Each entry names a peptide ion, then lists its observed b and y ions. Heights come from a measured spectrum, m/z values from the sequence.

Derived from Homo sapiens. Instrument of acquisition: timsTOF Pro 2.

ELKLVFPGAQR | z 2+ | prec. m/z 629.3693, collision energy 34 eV
pk 371.2289 8 = b3
pk 484.3130 41 = b4
pk 528.2889 41 = y5
pk 675.3573 100 = y6
pk 730.4498 8 = b6
pk 774.4257 54 = y7
pk 887.5098 21 = y8
pk 1015.6047 13 = y9

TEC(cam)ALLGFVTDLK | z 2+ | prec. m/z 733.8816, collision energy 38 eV
pk 231.0975 7 = b2
pk 260.1969 58 = y2
pk 375.2238 42 = y3
pk 391.1282 7 = b3
pk 462.1653 32 = b4
pk 476.2715 42 = y4
pk 575.2494 18 = b5
pk 575.3399 30 = y5
pk 688.3334 7 = b6
pk 722.4083 33 = y6
pk 745.3549 17 = b7
pk 779.4298 100 = y7
pk 892.5139 41 = y8
pk 1005.5979 34 = y9
pk 1076.6350 18 = y10
pk 1092.5394 6 = b10
pk 1236.6656 22 = y11

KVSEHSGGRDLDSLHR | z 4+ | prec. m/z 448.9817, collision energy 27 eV
pk 425.2619 16 = y3
pk 444.2453 34 = b4
pk 512.2939 34 = y4
pk 534.7809 31 = y9++
pk 563.2916 37 = y10++
pk 606.8076 57 = y11++
pk 627.3209 73 = y5
pk 675.3371 100 = y12++
pk 739.8584 51 = y13++
pk 782.3792 16 = b8
pk 855.4319 55 = y7

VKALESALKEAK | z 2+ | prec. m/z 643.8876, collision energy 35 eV
pk 475.2875 100 = y4
pk 541.3344 11 = b5
pk 588.3715 24 = y5
pk 628.3665 24 = b6
pk 699.4036 56 = b7
pk 746.4407 32 = y7
pk 812.4876 24 = b8
pk 875.4833 26 = y8
pk 940.5826 11 = b9
pk 988.5673 40 = y9
pk 1059.6045 36 = y10
pk 1069.6252 11 = b10
pk 1187.6995 14 = y11

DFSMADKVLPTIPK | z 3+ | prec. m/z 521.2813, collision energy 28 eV
pk 244.1656 18 = y2
pk 278.1787 100 = y5++
pk 350.1347 22 = b3
pk 458.2973 95 = y4
pk 505.8159 30 = y9++
pk 541.3344 15 = y10++
pk 552.2123 31 = b5
pk 555.3501 61 = y5
pk 606.8547 30 = y11++
pk 767.5026 57 = y7
pk 894.4026 15 = b8
pk 1010.6245 65 = y9

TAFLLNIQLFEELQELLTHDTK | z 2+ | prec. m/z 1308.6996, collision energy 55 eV
pk 546.3286 16 = b5
pk 601.2940 66 = y5
pk 714.3781 52 = y6
pk 773.4556 77 = b7
pk 827.4622 16 = y7
pk 1014.5983 100 = b9
pk 1197.6473 37 = y10
pk 1326.6899 94 = y11

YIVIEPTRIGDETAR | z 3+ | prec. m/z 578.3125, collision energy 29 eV
pk 277.1547 30 = b2
pk 476.2463 65 = y4
pk 558.2938 100 = y10++
pk 622.8151 95 = y11++
pk 679.3572 100 = y12++
pk 728.8914 66 = y13++
pk 1018.5276 66 = y9

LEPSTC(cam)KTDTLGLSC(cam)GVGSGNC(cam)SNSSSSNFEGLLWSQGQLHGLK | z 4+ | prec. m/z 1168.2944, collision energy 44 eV
pk 484.2696 74 = y9++
pk 528.2664 28 = b5
pk 577.3093 42 = y10++
pk 623.8029 13 = b11++
pk 633.8513 33 = y11++
pk 708.8556 92 = b13++
pk 910.4319 29 = b17++
pk 967.5320 32 = y9
pk 982.4586 13 = b19++
pk 1067.9908 100 = b21++
pk 1148.0061 17 = b22++
pk 1153.6113 62 = y10
pk 1188.5825 28 = y22++
pk 1246.5984 13 = b11
pk 1248.5436 13 = b24++
pk 1268.5979 38 = y23++
pk 1354.1301 53 = y25++
pk 1397.6461 74 = y26++
pk 1416.7039 18 = b13
pk 1426.1569 55 = y27++
pk 1503.7360 14 = b14
pk 1504.2018 43 = y29++
pk 1584.2170 13 = y30++
pk 1617.6847 34 = b31++